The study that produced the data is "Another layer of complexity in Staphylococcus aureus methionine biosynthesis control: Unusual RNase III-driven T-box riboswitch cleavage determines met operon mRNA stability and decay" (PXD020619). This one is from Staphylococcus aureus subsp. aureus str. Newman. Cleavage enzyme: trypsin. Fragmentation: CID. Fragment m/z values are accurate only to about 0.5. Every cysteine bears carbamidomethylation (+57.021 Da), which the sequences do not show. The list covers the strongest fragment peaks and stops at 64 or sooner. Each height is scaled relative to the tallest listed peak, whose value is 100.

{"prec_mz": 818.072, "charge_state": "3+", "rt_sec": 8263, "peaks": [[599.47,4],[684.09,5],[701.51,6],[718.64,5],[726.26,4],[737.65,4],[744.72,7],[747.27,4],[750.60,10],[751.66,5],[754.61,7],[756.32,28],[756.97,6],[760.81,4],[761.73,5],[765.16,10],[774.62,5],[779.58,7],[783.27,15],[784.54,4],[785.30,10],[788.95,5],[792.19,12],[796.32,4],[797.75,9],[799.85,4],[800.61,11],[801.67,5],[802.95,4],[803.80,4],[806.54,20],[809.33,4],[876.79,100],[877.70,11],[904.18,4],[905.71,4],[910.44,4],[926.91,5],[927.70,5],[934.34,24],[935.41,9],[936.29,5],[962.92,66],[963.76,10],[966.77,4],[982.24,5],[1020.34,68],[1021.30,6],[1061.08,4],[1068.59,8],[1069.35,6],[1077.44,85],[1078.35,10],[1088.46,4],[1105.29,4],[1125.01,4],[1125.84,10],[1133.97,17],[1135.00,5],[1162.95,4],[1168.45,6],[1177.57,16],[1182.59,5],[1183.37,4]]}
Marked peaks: y7 = 806.54, y16²⁺ = 876.79, y17²⁺ +D = 934.34, y18²⁺ +G = 962.92, y19²⁺ +D = 1020.34, y20²⁺ +N = 1077.44, y21²⁺ +L = 1133.97, y21³⁺ = 756.32, y22³⁺ +S = 785.30
Possible peptides:
1. VSLNDGDPFTIALFGVDSDADRK	0.90
Bond coverage: 8 of 22 | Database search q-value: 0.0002 | Stretches of unproven order: P8-V16, D17-K23